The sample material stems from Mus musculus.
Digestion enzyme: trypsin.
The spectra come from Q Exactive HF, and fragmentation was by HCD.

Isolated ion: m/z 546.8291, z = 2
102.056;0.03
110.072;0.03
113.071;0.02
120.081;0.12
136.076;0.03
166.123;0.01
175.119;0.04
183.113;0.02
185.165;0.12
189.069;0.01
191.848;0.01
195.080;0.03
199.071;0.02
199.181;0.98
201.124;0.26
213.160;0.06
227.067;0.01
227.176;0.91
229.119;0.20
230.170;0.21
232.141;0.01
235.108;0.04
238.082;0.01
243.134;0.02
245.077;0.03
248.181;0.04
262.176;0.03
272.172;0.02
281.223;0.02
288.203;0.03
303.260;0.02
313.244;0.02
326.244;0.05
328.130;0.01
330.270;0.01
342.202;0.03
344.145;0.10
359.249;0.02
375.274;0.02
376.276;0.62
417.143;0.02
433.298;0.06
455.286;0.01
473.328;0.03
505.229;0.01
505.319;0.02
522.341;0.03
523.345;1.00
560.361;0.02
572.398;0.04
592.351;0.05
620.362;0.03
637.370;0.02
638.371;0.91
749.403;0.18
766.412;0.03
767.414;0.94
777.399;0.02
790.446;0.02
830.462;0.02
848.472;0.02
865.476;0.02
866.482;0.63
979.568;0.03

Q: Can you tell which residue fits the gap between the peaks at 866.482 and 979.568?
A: It works out to 113.086, which fits leucine or isoleucine (L/I) (residue mass 113.084).

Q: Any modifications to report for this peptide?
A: Yes, as follows: a TMT 6/10/11-plex tag on K7.

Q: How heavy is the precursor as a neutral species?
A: That works out to 1091.644 Da: (m/z − 1.00728) × 2.

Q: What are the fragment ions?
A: 376.276 = y1 +K[TMT6plex] | 523.345 = y2 +F | 638.371 = y3 +D | 767.414 = y4 +E | 866.482 = y5 +V | 979.568 = y6 +L | 227.176 = b2 +LL | 326.244 = b3 +V | 455.286 = b4 +E | 359.249 = y1-NH3 | 620.362 = y3-H2O | 749.403 = y4-H2O | 848.472 = y5-H2O | 199.181 = a2 | 185.165 = int(LV-CO) | 201.124 = int(VE-CO) | 213.160 = int(LV) | 227.067 = int(ED-H2O) | 229.119 = int(VE) | 245.077 = int(ED) | 342.202 = int(LVE) | 344.145 = int(VED) | 102.056 = E immonium | 120.081 = F immonium | 230.170 = cleaved tag

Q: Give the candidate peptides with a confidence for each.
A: LLVEDFK[TMT6plex] (near certain)

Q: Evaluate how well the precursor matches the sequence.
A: Error in ppm: +0.6 (calculated m/z 546.8288).

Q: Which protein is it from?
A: Apolipoprotein B-100 (Apob, E9Q414), residues 2467 to 2473.

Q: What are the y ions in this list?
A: y1, y2, y3, y4, y5 and y6.